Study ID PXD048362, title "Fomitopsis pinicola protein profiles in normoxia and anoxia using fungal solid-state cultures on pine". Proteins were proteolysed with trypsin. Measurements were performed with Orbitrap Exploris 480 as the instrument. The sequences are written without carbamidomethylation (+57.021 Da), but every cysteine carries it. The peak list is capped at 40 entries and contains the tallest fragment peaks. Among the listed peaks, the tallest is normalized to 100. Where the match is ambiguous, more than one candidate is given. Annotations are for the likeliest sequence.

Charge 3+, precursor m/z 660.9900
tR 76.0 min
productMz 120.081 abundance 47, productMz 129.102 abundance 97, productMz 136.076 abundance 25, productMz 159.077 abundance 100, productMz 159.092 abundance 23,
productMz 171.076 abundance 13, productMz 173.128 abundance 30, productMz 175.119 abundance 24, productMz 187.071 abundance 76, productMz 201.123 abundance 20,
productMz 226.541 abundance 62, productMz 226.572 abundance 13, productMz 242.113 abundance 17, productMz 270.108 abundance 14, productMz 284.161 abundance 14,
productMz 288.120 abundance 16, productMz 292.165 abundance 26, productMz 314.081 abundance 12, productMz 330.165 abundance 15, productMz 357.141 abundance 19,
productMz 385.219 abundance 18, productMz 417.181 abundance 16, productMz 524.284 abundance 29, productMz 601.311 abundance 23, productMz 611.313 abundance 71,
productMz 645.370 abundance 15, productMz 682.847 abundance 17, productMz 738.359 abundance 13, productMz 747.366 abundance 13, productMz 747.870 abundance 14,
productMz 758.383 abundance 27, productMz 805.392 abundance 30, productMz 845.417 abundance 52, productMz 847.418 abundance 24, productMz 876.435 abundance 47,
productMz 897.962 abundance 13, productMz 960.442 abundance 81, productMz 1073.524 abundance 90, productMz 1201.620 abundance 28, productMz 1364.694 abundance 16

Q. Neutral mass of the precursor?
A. With 1.00728 as the proton mass, (m/z − 1.00728) × 3 = 1979.948 Da.

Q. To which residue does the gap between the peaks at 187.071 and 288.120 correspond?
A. For a gap of 101.049, the match is threonine (T), with residue mass 101.048.

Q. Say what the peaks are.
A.
ion	m/z
a2	159.077
y9	1073.524
y8	960.442
b2	187.071
y5	611.313
y7	845.417
imm(F)	120.081
int. SL-CO	173.128
y4	524.284
y10	1201.620
y6	758.383
int. YK	292.165
imm(Y)	136.076
y14++	847.418
y1	175.119
y10++	601.311
int. SL	201.123
b4-H2O	357.141
y11++	682.847
y11	1364.694
b3	288.120
int. SLE	330.165
y12++ iso1	747.870
b3-H2O	270.108
y12-H2O++	738.359
y12++	747.366

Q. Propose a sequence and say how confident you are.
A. {"DATSLEYKLDSFSSVYR": "99%"}